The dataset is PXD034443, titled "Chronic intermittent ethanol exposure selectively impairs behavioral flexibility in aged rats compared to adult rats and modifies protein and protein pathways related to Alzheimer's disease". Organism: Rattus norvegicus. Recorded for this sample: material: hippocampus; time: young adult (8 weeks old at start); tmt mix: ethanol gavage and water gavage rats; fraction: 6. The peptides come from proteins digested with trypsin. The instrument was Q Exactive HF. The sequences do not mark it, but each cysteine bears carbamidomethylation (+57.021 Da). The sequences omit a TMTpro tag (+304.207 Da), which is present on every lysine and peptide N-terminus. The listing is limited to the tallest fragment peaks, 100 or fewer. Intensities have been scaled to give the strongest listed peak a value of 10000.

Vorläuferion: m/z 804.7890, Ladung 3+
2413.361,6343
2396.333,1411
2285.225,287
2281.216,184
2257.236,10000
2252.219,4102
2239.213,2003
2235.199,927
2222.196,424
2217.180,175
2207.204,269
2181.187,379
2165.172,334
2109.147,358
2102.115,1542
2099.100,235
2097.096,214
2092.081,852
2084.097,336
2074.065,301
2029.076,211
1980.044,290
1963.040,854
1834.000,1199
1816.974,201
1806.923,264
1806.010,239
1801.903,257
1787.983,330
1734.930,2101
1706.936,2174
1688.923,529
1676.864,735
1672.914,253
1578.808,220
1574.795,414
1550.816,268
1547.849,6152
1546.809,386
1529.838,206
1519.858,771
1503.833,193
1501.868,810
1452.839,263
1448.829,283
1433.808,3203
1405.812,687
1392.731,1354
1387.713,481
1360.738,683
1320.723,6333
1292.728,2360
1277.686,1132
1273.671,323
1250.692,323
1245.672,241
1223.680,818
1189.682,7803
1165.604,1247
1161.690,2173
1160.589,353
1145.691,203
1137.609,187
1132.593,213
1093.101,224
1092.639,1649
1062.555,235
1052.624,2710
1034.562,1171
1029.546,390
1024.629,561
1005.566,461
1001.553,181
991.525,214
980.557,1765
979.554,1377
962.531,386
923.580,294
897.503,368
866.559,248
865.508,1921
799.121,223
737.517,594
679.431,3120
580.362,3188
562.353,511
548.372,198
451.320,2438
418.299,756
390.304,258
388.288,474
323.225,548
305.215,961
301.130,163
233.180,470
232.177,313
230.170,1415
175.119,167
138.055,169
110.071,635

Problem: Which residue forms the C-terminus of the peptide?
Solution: It is lysine (K).

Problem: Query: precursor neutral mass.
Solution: The expression (m/z − 1.00728) × 3 evaluates to 2411.345 Da.

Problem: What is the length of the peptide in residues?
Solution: 12 amino acid residues.

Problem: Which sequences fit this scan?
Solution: KEGEHMINWVEK
Probability: 0.99

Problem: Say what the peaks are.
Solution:
1189.682 → b(5)
1320.723 → b(6)
1547.849 → b(8)
1433.808 → b(7)
580.362 → y(2)
679.431 → y(3)
1052.624 → b(4)
451.320 → y(1)
1292.728 → a(6)
1161.690 → a(5)
865.508 → y(4)
1092.639 → y(6)
979.554 → y(5)
305.215 → tag ion
1223.680 → y(7)
1519.858 → a(8)
1405.812 → a(7)
1360.738 → y(8)
110.071 → H immonium
737.517 → b(1)
1024.629 → a(4)
562.353 → y(2)-H2O
1546.809 → y(10)
962.531 → y(5)-NH3
923.580 → b(3)
866.559 → b(2)
799.121 → precursor-NH3+++
1529.838 → b(8)-H2O
301.130 → int NW

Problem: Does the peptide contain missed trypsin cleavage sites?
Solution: Uncut after K1; total 1.

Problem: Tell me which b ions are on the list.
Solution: b1, b2, b3, b4, b5, b6, b7 and b8.

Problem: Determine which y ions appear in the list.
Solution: y1, y2, y3, y4, y5, y6, y7, y8 and y10.